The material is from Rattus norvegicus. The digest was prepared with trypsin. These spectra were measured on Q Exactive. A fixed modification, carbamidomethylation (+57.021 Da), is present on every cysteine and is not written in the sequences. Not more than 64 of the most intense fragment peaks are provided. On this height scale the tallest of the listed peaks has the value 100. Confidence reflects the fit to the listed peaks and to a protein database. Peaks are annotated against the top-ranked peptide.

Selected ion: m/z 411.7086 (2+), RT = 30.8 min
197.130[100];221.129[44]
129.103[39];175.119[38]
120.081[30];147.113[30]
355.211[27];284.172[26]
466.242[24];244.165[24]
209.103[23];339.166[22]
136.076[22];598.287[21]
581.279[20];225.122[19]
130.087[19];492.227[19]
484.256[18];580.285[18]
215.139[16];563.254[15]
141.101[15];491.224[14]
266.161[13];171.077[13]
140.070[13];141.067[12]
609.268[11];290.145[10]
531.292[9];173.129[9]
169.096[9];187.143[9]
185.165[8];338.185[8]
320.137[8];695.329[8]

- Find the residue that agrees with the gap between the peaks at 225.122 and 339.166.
  Spacing 114.044 -> asparagine (N), residue mass 114.043.

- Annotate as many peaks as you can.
  129.103 y1-H2O | 130.087 y1-NH3 | 147.113 y1 | 197.130 a2 | 209.103 internal AH | 225.122 b2 | 266.161 y2-H2O | 284.172 y2 | 338.185 y3-NH3 | 339.166 b3 | 355.211 y3 | 466.242 y4-H2O | 484.256 y4 | 580.285 y5-H2O | 581.279 y5-NH3 | 598.287 y5

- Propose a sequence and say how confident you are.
  (pyro)-QLNEAHK
Probability: 99%

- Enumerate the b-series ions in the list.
  b2 and b3.

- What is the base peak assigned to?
  m/z 197.130 is due to a2, that is, the first 2 residues (QL), charge 1+, minus CO.